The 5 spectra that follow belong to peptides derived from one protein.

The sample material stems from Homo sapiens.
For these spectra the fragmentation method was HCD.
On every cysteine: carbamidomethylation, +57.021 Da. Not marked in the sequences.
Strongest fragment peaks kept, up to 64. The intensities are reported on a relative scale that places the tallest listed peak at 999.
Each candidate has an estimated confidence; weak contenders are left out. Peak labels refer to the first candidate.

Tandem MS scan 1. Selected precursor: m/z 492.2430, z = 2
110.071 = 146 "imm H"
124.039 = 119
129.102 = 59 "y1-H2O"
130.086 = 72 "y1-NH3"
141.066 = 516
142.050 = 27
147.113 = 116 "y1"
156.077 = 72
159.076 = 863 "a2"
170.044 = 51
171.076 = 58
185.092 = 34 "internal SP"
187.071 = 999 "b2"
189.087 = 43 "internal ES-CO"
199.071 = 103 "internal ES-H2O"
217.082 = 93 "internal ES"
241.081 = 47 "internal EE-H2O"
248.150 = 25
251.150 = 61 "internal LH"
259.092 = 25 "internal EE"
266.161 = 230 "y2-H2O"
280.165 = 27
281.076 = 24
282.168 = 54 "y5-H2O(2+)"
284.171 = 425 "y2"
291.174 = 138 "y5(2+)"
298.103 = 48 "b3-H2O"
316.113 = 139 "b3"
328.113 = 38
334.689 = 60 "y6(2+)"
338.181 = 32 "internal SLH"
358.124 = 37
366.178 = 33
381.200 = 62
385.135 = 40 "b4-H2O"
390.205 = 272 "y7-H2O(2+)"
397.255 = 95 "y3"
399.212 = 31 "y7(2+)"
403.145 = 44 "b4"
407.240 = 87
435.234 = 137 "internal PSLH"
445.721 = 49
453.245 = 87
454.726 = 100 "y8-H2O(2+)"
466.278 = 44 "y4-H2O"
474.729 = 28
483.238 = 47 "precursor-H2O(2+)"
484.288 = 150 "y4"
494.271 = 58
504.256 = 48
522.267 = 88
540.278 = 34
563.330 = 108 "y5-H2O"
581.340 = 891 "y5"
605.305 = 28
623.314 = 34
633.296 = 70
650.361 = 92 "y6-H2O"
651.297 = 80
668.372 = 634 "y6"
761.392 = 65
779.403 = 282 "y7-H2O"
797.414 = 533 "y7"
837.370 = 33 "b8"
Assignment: GEESPSLHK
Chance of being right: 99%

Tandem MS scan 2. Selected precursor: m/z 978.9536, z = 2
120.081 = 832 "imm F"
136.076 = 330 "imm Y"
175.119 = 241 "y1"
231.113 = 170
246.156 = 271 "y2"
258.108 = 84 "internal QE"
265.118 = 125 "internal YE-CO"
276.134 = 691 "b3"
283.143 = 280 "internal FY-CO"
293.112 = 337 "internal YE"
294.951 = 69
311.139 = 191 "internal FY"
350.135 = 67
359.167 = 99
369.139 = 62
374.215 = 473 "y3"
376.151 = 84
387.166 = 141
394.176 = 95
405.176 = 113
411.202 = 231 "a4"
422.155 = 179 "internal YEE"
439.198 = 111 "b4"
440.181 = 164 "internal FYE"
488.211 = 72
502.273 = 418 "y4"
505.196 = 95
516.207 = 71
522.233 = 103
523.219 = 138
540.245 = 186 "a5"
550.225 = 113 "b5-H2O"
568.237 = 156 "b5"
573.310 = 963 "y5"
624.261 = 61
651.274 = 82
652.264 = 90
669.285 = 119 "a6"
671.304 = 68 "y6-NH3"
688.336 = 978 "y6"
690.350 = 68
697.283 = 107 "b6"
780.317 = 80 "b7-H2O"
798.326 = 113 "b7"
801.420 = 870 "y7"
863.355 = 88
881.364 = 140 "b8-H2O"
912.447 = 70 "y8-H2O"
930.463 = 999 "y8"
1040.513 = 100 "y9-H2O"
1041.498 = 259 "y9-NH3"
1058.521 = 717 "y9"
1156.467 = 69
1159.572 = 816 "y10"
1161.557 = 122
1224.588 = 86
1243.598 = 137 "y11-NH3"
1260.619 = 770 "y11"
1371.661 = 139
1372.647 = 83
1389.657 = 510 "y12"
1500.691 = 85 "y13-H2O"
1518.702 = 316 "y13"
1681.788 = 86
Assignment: GAFYEETTQELDAQQAR
Chance of being right: 99%

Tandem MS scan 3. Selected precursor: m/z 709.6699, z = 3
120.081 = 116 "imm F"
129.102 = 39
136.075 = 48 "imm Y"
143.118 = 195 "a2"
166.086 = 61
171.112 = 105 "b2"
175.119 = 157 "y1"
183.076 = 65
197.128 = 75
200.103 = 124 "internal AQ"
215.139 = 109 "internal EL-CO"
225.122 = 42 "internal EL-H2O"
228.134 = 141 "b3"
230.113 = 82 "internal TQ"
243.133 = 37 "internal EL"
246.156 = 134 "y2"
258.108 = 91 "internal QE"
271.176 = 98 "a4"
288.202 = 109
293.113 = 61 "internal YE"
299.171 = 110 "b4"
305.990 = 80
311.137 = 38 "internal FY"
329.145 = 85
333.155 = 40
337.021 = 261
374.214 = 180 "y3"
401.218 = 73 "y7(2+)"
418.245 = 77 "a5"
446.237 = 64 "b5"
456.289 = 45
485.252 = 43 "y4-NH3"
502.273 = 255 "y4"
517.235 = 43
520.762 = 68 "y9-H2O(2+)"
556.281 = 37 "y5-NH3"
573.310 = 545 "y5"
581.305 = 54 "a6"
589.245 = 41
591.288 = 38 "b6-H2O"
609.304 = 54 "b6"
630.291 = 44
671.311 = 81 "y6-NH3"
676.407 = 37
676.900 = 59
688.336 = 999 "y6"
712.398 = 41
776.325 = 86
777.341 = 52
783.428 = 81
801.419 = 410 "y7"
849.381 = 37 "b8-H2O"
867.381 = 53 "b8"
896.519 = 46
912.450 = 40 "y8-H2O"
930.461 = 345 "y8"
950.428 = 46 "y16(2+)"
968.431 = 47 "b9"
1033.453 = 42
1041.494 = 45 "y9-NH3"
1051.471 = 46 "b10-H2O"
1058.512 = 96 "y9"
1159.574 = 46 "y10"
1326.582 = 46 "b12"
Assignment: GLGAFYEETTQELDAQQAR
Chance of being right: 99%

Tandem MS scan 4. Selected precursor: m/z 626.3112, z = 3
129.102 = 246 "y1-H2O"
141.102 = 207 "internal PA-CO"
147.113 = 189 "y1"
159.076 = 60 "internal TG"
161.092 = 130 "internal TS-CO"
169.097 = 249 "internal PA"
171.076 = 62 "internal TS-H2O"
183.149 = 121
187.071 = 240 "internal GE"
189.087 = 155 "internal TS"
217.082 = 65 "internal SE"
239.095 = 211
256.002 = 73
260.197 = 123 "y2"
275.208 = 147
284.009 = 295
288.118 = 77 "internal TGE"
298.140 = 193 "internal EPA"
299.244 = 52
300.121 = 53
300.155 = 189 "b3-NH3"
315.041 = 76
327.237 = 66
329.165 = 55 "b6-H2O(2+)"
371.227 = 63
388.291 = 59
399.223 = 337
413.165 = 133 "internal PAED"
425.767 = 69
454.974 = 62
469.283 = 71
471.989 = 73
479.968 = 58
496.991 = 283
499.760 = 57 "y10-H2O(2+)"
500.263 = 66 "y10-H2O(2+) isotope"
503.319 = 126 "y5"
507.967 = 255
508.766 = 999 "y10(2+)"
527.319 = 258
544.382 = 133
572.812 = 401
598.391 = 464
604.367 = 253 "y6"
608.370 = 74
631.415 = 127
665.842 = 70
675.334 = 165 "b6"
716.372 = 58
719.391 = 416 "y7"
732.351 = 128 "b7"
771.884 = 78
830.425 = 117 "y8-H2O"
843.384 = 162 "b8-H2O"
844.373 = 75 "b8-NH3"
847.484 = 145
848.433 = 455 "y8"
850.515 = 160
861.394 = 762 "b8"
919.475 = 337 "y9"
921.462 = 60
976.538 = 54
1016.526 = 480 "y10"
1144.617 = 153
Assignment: KTSEQTGEPAEDTSGVIK
Chance of being right: 99%

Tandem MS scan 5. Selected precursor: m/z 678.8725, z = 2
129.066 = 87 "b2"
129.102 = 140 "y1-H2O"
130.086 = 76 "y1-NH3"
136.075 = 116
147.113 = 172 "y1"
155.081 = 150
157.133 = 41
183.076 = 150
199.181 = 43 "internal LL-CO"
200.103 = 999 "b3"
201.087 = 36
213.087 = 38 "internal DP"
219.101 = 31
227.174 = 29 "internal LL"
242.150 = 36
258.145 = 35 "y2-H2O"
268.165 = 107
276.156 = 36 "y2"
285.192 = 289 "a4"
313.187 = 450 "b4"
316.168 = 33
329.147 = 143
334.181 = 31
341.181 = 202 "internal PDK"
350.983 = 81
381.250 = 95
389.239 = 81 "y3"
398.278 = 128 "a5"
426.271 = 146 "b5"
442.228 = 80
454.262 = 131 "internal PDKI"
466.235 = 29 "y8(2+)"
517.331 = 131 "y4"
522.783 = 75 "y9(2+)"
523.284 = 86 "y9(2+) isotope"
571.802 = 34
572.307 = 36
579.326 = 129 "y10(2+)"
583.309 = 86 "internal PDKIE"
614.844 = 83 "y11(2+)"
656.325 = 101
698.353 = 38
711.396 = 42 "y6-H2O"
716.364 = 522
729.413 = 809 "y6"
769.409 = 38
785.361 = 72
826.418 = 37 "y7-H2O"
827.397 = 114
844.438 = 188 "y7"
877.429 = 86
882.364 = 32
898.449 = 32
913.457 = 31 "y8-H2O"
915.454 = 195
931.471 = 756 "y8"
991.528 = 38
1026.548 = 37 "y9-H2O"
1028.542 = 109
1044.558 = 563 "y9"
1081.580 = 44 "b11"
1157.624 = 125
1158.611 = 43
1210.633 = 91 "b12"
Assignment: GAALLSDPDKIEK
Chance of being right: 99%

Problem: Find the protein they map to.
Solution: tRNA-dihydrouridine(20) synthase [NAD(P)+]-like (DUS2, Q9NX74).

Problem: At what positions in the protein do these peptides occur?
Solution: GAALLSDPDKIEK (127-139), GLGAFYEETTQELDAQQAR (315-333), GAFYEETTQELDAQQAR (317-333), KTSEQTGEPAEDTSGVIK (337-354), GEESPSLHK (442-450).

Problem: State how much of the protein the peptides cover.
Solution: They cover 12% of the protein, 59 of its 493 residues.